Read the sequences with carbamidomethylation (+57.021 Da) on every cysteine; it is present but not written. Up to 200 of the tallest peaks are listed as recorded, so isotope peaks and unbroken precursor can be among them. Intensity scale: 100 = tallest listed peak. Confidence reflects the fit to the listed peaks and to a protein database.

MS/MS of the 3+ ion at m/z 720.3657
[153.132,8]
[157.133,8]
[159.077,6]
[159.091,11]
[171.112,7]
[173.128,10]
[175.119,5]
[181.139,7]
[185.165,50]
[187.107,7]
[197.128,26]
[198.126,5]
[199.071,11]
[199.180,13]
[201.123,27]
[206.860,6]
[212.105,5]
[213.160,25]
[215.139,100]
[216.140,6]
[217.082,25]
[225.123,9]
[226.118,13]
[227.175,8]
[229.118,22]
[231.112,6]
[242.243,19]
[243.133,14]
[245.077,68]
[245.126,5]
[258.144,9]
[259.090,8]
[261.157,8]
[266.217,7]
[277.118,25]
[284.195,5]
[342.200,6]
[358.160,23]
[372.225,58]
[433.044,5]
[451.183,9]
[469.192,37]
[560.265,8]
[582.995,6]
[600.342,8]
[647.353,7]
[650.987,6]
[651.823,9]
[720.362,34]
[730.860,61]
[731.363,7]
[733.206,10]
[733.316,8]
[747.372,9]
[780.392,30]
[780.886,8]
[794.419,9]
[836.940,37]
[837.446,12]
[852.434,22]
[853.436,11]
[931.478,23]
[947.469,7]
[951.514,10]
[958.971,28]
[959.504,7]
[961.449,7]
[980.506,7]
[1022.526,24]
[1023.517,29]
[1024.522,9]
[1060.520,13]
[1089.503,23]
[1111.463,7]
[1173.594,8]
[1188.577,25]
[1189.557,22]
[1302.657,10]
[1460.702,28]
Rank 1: ELN(deam)ELVSAIEEHFFQPQK [likely] or ELNELVSAIEEHFFQPQK picked at isotope +1 [long shot]
Deamidation and a 13C precursor both add about 1 Da.
Protein match: Phosphopentomutase (PGM2, Q96G03)
Observed mass: 2158.075 Da
Ions assigned under the best match:
215.139	a2
245.077	N(deam)E internal
730.860	y12(2+)
372.225	y3
185.165	LV-CO internal
836.940	y14(2+)
469.192	b4-H2O
720.362	p(3+)
780.392	y13(2+)
958.971	y16(2+)
1460.702	y12
201.123	LN(deam)-CO internal
213.160	LV internal
217.082	N(deam)E-CO internal
931.478	y7
358.160	b3
229.118	LN(deam) internal
1189.557	y9
243.133	b2
1060.520	y8
226.118	QP internal
837.446	y14(2+) M+1
1302.657	y10
651.823	y10(2+)
794.419	y6
258.144	y2-NH3
225.123	b2-H2O
259.090	EE internal
187.107	VS internal
731.363	y12(2+) M+1
647.353	y5
159.077	SA internal
342.200	ELV internal
216.140	a2 M+1

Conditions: The sample analysed here came from Homo sapiens. Experimental condition: strain: HCA2-hTert; material: primary fibroblasts; genotype: ATG7 knockout; treatment: heavy SILAC labeling (13C6 Arg, 13C6 Lys); time: 2 days of labeling; medium: SILAC MEM with 15% dialyzed FBS; setting: confluent quiescent culture. Proteolysis was carried out with trypsin. Fragmentation was done with HCD.